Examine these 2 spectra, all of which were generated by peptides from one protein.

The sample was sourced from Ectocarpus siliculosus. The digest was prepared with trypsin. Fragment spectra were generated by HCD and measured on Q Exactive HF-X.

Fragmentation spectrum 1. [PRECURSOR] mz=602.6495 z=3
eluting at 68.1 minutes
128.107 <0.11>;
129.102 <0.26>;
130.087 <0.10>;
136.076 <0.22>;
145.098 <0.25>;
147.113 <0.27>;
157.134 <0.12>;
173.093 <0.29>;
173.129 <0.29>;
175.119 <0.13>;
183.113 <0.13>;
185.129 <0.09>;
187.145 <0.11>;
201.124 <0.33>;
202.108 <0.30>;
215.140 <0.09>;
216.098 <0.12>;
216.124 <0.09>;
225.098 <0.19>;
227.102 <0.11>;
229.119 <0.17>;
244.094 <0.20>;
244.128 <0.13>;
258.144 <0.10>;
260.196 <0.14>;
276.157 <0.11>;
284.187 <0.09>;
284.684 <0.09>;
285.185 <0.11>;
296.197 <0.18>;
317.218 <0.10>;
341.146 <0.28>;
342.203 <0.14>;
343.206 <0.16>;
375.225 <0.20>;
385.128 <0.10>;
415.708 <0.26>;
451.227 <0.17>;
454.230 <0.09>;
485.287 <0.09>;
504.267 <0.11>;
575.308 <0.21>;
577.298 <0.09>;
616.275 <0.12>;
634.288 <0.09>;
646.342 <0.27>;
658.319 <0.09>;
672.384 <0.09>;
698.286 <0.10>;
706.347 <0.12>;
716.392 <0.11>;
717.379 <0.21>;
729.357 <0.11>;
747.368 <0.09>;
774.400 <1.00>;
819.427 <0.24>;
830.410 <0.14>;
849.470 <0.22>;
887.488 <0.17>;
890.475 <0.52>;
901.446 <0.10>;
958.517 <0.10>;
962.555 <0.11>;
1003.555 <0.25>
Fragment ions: y1 147.113, y2 276.157, y3 375.225, y4 504.267, y5 575.308, y6 646.342, y7 717.379, y8 774.400, y9 887.488, y10 958.517, b2 173.093, b3 244.128, b7 634.288, b8 747.368, y1-18 129.102, y1-17 130.087, y2-18 258.144, b7-18 616.275, b8-18 729.357, b9-18 830.410, b10-18 901.446, a2 145.098
Top candidate: TAAAM[Oxidation]ATLTALGAAAEVEK 99%
Looks chimeric with: VTIALEEMGLK/2 at m/z 602.34, with b2 201.124, y2 260.196, y3 317.218, y6 706.347, y7 819.427, y9 1003.555

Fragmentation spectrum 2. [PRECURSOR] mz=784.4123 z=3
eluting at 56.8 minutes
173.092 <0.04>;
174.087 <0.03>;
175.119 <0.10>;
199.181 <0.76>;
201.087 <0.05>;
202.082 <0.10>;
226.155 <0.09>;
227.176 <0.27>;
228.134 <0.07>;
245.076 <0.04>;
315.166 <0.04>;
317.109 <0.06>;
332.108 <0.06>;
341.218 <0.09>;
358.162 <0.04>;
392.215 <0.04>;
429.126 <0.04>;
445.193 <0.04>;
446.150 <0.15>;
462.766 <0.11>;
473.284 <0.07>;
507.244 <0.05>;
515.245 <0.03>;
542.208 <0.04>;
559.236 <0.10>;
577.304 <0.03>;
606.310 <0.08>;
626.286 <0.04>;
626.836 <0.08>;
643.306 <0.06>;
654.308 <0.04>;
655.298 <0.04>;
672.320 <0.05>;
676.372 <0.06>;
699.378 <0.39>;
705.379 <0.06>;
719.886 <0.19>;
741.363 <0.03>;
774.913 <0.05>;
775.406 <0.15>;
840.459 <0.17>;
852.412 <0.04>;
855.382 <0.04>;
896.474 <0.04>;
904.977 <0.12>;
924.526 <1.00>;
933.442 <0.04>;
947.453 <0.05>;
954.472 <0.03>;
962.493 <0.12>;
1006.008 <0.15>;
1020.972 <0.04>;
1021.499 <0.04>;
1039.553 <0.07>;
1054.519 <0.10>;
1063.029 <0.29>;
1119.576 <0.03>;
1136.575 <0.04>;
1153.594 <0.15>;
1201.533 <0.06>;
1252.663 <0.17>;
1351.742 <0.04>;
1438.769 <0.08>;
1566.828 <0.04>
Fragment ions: y1 175.119, y4 473.284, y6 699.378, y8 924.526, y8^2 462.766, y9 1039.553, y10 1153.594, y10^2 577.304, y11 1252.663, y11^2 626.836, y12 1351.742, y12^2 676.372, y13 1438.769, y13^2 719.886, y14 1566.828, y15^2 840.459, y16^2 904.977, y17^2 962.493, y18^2 1006.008, y19^2 1063.029, y20^2 1119.576, b2 227.176, b3 341.218, b6 672.320, y10-17 1136.575, y14-18^2 774.913, y14-17^2 775.406, y16-17^2 896.474, y19-17^2 1054.519, b6-18 654.308, b6-17 655.298, a2 199.181, int. NS-28 174.087, int. NS 202.082, int. PK 226.155, int. IN 228.134, int. DE 245.076, int. INS 315.166, int. NSD 317.109, int. SDE 332.108, int. DEI 358.162, int. SDEI 445.193, int. NSDE 446.150
Top candidate: IINSDEIQSVVNDPKPEAQVR 99%
Looks chimeric with: EALM[Oxidation]TTVHAMTATQM[Oxidation]VVDGTSK/3 at m/z 785.37, with b2 201.087, y4 392.215, y5 507.244, y6 606.310, y7 705.379, y8 852.412

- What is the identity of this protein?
  Large ribosomal subunit protein uL4 C-terminal domain-containing protein (Esi_0454_0002, D7G1N6).

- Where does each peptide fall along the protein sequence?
  TAAAMATLTALGAAAEVEK (162-180), IINSDEIQSVVNDPKPEAQVR (290-310).

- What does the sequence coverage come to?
  Together they cover 40 out of 379 residues (11%).